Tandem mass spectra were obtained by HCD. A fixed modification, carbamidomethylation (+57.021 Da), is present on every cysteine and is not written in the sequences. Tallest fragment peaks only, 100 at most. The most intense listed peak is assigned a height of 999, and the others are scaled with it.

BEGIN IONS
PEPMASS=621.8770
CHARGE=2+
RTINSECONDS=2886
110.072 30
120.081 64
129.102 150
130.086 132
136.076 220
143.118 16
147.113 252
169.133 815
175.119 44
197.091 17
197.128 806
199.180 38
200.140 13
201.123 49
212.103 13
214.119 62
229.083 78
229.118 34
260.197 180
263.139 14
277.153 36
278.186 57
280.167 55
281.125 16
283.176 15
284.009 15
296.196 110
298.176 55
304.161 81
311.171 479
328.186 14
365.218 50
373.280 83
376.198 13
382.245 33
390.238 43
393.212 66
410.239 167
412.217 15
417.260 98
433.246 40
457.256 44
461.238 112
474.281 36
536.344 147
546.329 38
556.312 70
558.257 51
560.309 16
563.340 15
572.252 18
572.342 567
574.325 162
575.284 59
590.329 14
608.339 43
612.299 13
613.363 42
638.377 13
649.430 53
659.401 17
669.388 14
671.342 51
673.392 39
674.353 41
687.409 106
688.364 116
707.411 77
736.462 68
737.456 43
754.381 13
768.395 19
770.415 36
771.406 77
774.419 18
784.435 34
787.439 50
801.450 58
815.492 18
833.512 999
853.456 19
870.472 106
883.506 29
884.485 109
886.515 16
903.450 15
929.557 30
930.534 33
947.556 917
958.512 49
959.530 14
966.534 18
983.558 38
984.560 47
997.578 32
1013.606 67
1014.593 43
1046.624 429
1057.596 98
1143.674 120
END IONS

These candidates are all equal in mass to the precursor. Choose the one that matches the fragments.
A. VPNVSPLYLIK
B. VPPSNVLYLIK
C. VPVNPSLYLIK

Pick C, VPVNPSLYLIK.

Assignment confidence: firm, 99%
Peaks accounted for: 129.102 -> y1-H2O, 130.086 -> y1-NH3, 136.076 -> Imm-Y, 147.113 -> y1, 169.133 -> a2, 197.128 -> b2, 201.123 -> internal SL, 212.103 -> internal NP, 214.119 -> internal VN, 260.197 -> y2, 277.153 -> internal LY, 278.186 -> b3-H2O, 280.167 -> internal PSL-H2O, 296.196 -> b3, 298.176 -> internal PSL, 311.171 -> internal PVN, 373.280 -> y3, 382.245 -> a4, 390.238 -> internal LYL, 393.212 -> b4-NH3, 410.239 -> b4, 412.217 -> internal NPSL, 417.260 -> y7++, 461.238 -> internal PSLY, 474.281 -> y8++, 536.344 -> y4, 563.340 -> y10-H2O++, 572.342 -> y10++, 574.325 -> internal PSLYL, 608.339 -> internal PVNPSL, 613.363 -> precursor-NH3++, 649.430 -> y5, 687.409 -> internal PSLYLI, 707.411 -> b7, 736.462 -> y6, 833.512 -> y7, 870.472 -> b8, 930.534 -> y8-NH3, 947.556 -> y8, 966.534 -> b9-NH3, 983.558 -> b9, 984.560 -> b9 M+1, 1046.624 -> y9, 1143.674 -> y10